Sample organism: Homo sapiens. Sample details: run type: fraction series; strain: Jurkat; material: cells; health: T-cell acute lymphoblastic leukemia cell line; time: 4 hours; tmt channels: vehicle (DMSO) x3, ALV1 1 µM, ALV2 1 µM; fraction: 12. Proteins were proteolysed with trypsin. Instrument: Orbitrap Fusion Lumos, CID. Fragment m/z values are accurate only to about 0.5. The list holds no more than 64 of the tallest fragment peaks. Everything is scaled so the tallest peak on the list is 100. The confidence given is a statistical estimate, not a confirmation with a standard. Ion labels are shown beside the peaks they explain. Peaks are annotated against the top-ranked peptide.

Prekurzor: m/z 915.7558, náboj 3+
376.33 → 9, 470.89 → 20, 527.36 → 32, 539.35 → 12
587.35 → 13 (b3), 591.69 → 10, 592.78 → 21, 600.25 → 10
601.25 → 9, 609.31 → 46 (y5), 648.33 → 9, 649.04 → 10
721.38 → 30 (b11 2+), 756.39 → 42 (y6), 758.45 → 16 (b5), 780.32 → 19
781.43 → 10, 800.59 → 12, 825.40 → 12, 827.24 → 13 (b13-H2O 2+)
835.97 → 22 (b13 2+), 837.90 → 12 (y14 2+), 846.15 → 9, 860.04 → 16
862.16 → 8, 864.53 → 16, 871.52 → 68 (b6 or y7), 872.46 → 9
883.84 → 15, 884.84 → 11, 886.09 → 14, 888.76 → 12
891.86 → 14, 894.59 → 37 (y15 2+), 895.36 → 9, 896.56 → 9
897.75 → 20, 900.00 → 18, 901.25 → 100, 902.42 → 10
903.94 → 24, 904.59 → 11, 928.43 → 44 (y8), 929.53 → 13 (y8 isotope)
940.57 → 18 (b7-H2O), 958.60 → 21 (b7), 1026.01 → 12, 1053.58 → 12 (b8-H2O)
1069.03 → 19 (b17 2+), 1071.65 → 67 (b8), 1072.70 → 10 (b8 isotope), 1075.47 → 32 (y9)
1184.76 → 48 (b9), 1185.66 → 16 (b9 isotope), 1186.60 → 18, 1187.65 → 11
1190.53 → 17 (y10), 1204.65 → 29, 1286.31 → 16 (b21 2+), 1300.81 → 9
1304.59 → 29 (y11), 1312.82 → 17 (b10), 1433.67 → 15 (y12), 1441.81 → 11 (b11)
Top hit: (+229.16)-EEVGNISILQENDFGDFGM(+15.99)DDR
Chance of being right: 0.99
Could also be: none
Theoretical neutral mass: 2744.2438 Da
Share of listed intensity explained: 54%
Bond coverage: 13 of 21
From protein: Double-strand-break repair protein rad21 homolog (RAD21, O60216)
Protein's organism: Homo sapiens
Measured neutral mass: 2744.246 Da
Stretches of unproven order: E1-V3, G4-N5, I6-S7, G15-D16, G18-D21